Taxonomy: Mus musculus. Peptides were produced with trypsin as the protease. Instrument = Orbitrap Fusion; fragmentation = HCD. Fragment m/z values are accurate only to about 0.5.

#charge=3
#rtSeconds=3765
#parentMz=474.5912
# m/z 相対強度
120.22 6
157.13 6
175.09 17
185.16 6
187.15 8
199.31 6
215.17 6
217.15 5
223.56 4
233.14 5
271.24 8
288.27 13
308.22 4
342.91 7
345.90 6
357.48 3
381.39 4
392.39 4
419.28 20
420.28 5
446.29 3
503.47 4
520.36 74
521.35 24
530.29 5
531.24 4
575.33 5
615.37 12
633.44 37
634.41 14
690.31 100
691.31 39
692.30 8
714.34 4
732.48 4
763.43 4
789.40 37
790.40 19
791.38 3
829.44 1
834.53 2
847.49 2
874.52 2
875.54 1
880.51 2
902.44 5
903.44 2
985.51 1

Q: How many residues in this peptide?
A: Its length is 12 residues.

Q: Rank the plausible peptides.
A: VRSMTDVLTMLR
Certainty: very strong

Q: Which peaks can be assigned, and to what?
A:
* 157.13 = y1-H2O
* 175.09 = y1
* 271.24 = y2-NH3
* 288.27 = y2
* 345.90 = b6 2+
* 419.28 = y3
* 420.28 = y3 isotope
* 446.29 = a4
* 520.36 = y4
* 521.35 = y4 isotope
* 575.33 = b5
* 615.37 = y5-H2O or b11-H2O 2+
* 633.44 = y5
* 634.41 = y5 isotope
* 690.31 = b6
* 691.31 = b6 isotope
* 732.48 = y6
* 789.40 = b7
* 790.40 = b7 isotope
* 847.49 = y7
* 902.44 = b8
* 903.44 = b8 isotope
* 985.51 = b9-H2O

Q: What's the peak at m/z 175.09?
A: m/z 175.09, ion y1, the last residue (R), charge 1+.

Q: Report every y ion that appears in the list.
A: y1, y2, y3, y4, y5, y6 and y7.

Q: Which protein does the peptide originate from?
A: Sickle tail protein (Skt, A2AQ25), residues 807 to 818; the same sequence is also encoded elsewhere (other genes: 1).